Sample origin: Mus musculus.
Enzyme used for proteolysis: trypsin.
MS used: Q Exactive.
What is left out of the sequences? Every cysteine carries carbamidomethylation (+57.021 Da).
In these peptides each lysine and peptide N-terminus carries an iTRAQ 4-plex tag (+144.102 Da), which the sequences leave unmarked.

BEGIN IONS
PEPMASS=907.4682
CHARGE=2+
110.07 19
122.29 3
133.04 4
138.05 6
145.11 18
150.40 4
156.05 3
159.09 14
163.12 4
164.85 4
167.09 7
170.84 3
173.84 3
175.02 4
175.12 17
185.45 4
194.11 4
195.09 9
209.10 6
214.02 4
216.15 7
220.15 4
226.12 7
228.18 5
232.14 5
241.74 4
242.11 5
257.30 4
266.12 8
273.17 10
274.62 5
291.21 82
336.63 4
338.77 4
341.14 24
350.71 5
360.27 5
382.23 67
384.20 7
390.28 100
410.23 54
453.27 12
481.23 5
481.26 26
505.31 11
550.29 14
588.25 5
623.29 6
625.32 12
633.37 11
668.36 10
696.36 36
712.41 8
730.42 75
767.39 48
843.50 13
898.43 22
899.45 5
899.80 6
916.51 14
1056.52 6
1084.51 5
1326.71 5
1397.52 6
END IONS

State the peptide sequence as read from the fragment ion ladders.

Precursor: m/z 907.4682; charge: 2+; neutral mass: 1812.922 Da.

With water plus a proton (19.018) as the starting point, the y ladder from the C-terminus reads:
y1 291.21: +272.19 = K(+144.10)
y2 390.28: +99.07 = V
y3 505.31: +115.03 = D
y? 633.37: +128.06 = maybe Q, or A + G; order not shown
y? 730.42: +97.05 = P
y? 916.51: +186.09 = W
Gap from the last y ion to MH+: 897.42 = a gap, not read here

b series, read from the N-terminus, starting from a proton (1.007):
b1 216.15: +215.14 = A with the terminal +144.10
b2 273.17: +57.02 = G
b3 410.23: +137.06 = H
b4 481.26: +71.03 = A
b6 625.32: +144.06 = maybe G + S; order not shown
b7 696.36: +71.04 = A
b8 767.39: +71.03 = A
b9 898.43: +131.04 = M
b10 1084.51: +186.08 = W

That gives AGHA{144.06}AAMWP{128.06}DVK; these steps do not settle the rest.

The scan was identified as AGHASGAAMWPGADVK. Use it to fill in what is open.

144.06: SG, 144.053 by calculation
128.06: GA, 128.059 by calculation
Peptide mass: 1812.918 Da (calculated).

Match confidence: confident
Fragment matches:
- 110.07: immonium H
- 145.11: tag ion
- 159.09: immonium W
- 167.09: internal GH-CO
- 195.09: internal GH
- 209.10: internal HA
- 216.15: b1
- 226.12: internal PGA
- 266.12: internal GHA
- 273.17: b2
- 291.21: y1
- 341.14: internal PGAD
- 382.23: a3
- 384.20: b8^2+
- 390.28: y2
- 410.23: b3
- 453.27: a4
- 481.26: b4
- 505.31: y3
- 550.29: b5-H2O
- 625.32: b6
- 633.37: y5
- 668.36: a7
- 696.36: b7
- 712.41: y6-H2O
- 730.42: y6
- 767.39: b8
- 898.43: b9
- 916.51: y7
- 1056.52: a10
- 1084.51: b10